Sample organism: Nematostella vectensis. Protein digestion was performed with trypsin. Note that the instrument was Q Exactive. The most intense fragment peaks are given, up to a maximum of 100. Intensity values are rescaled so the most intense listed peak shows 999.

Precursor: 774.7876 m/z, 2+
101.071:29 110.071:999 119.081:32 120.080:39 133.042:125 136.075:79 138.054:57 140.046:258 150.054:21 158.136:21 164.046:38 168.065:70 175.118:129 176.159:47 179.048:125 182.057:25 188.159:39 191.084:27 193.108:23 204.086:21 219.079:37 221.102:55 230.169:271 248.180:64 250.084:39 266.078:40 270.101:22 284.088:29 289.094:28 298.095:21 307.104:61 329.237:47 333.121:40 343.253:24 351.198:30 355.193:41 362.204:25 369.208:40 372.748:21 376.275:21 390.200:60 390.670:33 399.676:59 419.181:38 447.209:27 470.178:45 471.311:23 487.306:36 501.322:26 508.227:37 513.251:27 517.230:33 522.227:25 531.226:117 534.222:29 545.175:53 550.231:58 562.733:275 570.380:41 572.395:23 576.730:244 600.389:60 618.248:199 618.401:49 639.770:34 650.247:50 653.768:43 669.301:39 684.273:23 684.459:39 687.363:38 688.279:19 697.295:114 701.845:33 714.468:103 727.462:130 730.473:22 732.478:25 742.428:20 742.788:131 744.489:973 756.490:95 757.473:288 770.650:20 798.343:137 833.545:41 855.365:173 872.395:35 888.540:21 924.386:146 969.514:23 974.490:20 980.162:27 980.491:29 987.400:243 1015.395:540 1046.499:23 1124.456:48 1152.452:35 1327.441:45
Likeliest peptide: (tmt)-C(cam)C(cam)FTGC(cam)HM(ox)AC(cam)
Certainty: 0.99
Modified residues: a TMT 6/10/11-plex tag on the N-terminus, carbamidomethylation on C1, carbamidomethylation on C2, carbamidomethylation on C6, oxidation on M8 and carbamidomethylation on C10
Error: -2.9 ppm
Cleavages seen: 9 of 9
Precursor neutral mass: 1547.561 Da
Order not shown by the fragments: none
Ions assigned: 110.071 H immonium, 1015.395 b6, 230.169 cleaved tag, 576.730 b7^2, 987.400 a6, 855.365 b5, 798.343 b4, 742.788 precursor-CH4SO^2, 133.042 C(cam) immonium, 179.048 y1, 697.295 b3, 390.200 b1, 550.231 b2, 650.247 b8^2, 1124.456 a7, 470.178 y4-CH4SO, 333.121 y3-CH4SO, 120.080 F immonium, 669.301 a3, 250.084 y2, 1152.452 b7, 362.204 a1